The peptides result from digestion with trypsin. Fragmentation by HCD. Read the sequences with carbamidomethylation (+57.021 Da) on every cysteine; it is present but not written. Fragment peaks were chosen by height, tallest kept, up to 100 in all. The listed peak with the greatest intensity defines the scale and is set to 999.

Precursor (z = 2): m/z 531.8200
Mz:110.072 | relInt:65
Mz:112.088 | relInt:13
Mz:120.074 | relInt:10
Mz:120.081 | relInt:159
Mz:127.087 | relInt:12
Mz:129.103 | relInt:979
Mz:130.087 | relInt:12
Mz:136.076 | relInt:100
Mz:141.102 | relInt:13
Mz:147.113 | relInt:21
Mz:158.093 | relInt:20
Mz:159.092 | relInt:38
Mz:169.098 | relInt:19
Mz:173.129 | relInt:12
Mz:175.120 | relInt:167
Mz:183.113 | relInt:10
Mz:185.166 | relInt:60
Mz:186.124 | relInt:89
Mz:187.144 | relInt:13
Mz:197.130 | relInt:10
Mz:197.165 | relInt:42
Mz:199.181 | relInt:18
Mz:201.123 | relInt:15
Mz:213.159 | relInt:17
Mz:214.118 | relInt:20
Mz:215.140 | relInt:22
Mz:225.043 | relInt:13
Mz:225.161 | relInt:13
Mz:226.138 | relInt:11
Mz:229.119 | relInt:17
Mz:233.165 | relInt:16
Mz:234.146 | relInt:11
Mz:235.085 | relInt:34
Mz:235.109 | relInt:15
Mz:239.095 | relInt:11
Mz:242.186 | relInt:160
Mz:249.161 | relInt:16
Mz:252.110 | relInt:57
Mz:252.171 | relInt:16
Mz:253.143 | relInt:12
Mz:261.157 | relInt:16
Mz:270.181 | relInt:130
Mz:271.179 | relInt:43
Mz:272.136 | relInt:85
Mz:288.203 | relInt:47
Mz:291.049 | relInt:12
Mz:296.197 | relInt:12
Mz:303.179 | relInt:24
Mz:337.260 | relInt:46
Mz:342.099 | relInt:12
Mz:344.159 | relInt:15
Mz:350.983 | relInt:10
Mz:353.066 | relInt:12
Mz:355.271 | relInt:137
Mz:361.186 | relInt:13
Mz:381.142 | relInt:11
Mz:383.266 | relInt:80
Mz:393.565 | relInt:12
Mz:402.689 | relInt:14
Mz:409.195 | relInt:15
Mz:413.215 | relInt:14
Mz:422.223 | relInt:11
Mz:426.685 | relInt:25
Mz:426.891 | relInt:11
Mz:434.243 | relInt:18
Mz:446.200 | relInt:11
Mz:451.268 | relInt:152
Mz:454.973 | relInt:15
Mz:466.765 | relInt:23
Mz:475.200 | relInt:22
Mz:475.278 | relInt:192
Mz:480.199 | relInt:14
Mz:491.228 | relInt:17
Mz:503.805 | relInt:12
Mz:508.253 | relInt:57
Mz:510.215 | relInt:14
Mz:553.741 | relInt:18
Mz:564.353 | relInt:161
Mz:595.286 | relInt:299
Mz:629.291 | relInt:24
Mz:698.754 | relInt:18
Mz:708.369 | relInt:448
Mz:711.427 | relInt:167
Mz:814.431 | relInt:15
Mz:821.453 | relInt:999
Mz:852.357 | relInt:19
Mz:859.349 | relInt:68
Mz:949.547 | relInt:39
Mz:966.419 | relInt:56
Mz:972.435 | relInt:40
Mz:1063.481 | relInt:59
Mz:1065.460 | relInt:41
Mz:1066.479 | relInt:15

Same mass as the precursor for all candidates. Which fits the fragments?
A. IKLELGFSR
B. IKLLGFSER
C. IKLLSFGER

C fits best. b and y ions matched in the spectrum: 7 for A, 8 for B and 10 for C.

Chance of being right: 99%
Matched peaks: R-NH3 immonium at 112.088; F immonium at 120.081; y1-NH3 at 158.093; int(LS-CO) at 173.129; y1 at 175.120; int(LS-H2O) at 183.113; int(LS) at 201.123; b2-NH3 at 225.161; int(SF) at 235.109; b2 at 242.186; b3-H2O at 337.260; y3-NH3 at 344.159; b3 at 355.271; y3 at 361.186; y8-NH3²⁺ at 466.765; y8²⁺ at 475.278; y4-NH3 at 491.228; y4 at 508.253; y5 at 595.286; y6 at 708.369; y7 at 821.453; y8 at 949.547